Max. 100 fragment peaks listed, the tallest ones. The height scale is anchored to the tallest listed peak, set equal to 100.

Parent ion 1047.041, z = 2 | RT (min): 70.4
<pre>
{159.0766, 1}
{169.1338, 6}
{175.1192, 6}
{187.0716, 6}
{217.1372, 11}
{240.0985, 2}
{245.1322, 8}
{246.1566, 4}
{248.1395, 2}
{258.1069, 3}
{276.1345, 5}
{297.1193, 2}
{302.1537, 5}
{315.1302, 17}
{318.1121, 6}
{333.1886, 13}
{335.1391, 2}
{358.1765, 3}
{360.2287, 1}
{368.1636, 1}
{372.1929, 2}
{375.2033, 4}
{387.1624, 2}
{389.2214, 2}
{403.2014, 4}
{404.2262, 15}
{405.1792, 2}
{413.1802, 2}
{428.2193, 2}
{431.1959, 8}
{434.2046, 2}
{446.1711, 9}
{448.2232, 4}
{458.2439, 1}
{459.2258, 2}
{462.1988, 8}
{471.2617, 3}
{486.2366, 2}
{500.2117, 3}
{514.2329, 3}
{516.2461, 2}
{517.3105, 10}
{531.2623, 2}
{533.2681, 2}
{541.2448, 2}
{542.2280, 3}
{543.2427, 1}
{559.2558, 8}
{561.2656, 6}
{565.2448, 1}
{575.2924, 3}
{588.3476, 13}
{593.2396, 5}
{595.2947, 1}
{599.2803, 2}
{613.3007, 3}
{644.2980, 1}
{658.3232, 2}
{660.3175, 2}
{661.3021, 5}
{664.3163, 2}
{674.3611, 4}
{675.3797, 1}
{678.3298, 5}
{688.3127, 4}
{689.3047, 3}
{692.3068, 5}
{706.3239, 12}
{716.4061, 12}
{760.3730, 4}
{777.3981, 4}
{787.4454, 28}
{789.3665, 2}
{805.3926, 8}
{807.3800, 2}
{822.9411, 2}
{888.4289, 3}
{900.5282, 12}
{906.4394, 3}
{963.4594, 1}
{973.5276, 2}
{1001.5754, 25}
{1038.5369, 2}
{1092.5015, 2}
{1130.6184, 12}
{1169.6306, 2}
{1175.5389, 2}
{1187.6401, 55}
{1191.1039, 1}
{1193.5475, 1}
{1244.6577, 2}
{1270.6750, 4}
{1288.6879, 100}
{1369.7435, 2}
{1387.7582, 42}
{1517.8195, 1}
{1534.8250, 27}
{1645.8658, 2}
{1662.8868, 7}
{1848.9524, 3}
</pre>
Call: LMGEQFVTGETIAQALASAR
Confidence: secure
Chemical formula: C90H149N25O30S
Cleavages seen: 18 of 19
From protein: Bifunctional protein PutA (putA, A0A6L9JJ78)
Organism: Photorhabdus laumondii
Order taken from the database: L1-M2
Annotated peaks:
m/z 159.0766: int TG
m/z 175.1192: y1
m/z 187.0716: int GE
m/z 217.1372: a2
m/z 240.0985: int EQ-H2O
m/z 245.1322: b2
m/z 246.1566: y2
m/z 248.1395: int QF-CO
m/z 258.1069: int EQ
m/z 276.1345: int QF
m/z 297.1193: int GEQ-H2O
m/z 302.1537: b3
m/z 315.1302: int GEQ
m/z 318.1121: int MGE
m/z 333.1886: y3
m/z 375.2033: int QFV
m/z 387.1624: int EQF-H2O
m/z 403.2014: a4
m/z 404.2262: y4
m/z 405.1792: int EQF
m/z 431.1959: b4
m/z 446.1711: int MGEQ
m/z 462.1988: int GEQF
m/z 517.3105: y5
m/z 531.2623: a5
m/z 541.2448: b5-H2O
m/z 542.2280: b5-NH3
m/z 559.2558: b5
m/z 588.3476: y6
m/z 678.3298: a6
m/z 688.3127: b6-H2O
m/z 689.3047: b6-H2O isotope
m/z 706.3239: b6
m/z 716.4061: y7
m/z 777.3981: a7
m/z 787.4454: y8
m/z 805.3926: b7
m/z 822.9411: y16-H2O²⁺
m/z 888.4289: b8-H2O
m/z 900.5282: y9
m/z 906.4394: b8
m/z 963.4594: b9
m/z 1001.5754: y10
m/z 1092.5015: b10
m/z 1130.6184: y11
m/z 1169.6306: y12-H2O
m/z 1175.5389: b11-H2O
m/z 1187.6401: y12
m/z 1193.5475: b11
m/z 1270.6750: y13-H2O
m/z 1288.6879: y13
m/z 1369.7435: y14-H2O
m/z 1387.7582: y14
m/z 1534.8250: y15
m/z 1645.8658: y16-NH3
m/z 1662.8868: y16
m/z 1848.9524: y18

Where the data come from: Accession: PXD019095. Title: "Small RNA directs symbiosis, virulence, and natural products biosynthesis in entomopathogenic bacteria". Biological source: Photorhabdus laumondii. The proteins were cleaved with trypsin. Acquisition instrument: Q Exactive.